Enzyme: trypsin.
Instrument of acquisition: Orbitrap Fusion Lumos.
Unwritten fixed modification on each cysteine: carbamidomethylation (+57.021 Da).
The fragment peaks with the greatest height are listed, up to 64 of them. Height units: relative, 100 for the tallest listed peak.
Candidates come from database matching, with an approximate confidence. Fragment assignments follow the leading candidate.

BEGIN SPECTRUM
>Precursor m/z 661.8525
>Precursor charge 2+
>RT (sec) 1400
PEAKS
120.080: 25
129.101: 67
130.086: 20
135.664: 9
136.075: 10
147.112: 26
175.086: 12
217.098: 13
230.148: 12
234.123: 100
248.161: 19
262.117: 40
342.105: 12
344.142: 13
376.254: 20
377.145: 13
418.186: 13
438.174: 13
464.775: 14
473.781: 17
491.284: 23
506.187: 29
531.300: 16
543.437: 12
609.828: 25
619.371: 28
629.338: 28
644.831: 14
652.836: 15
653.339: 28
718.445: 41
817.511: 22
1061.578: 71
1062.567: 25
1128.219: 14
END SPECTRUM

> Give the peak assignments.
120.080: imm. F; 129.101: y1-18; 130.086: y1-17; 147.112: y1; 230.148: y2-18; 234.123: a2; 248.161: y2; 262.117: b2; 344.142: internal DEV; 376.254: y3; 377.145: b3; 464.775: y8-18^2; 473.781: y8^2; 491.284: y4; 506.187: b4; 531.300: y9^2; 619.371: y5; 652.836: parent-18^2; 653.339: parent-17^2; 718.445: y6; 817.511: y7; 1061.578: y9

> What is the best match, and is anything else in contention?
NFDEVVKDKTK, probability 0.99